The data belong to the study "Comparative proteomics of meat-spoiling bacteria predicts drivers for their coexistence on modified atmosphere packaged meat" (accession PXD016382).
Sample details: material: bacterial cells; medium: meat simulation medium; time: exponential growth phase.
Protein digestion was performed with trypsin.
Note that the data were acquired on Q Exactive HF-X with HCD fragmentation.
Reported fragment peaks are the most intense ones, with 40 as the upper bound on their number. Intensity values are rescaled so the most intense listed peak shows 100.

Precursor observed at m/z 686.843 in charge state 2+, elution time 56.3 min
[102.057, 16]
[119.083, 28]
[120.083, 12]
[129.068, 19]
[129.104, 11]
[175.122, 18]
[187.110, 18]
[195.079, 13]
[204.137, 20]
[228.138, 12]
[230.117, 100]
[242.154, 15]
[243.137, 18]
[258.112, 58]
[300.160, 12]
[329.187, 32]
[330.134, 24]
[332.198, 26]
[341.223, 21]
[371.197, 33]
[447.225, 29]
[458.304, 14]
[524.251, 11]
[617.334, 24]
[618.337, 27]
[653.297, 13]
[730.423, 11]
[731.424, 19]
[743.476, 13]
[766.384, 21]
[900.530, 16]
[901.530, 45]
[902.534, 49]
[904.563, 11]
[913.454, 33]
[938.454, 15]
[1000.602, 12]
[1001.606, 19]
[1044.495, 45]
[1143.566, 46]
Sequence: TQVMFLESFDR [0.99]
Modifications: none
Chemical formula: C61H93N15O19S
Bonds covered: 7 of 10
Precursor neutral mass: 1371.671 Da
Residues whose order the peaks leave open: T1-Q2, S8-D10
Matched peaks: 175.122: y1 +R | 524.251: y4 +SFD | 653.297: y5 +E | 766.384: y6 +L | 913.454: y7 +F | 1044.495: y8 +M | 1143.566: y9 +V | 230.117: b2 +TQ | 329.187: b3 +V | 102.057: imm(E) | 120.083: imm(F)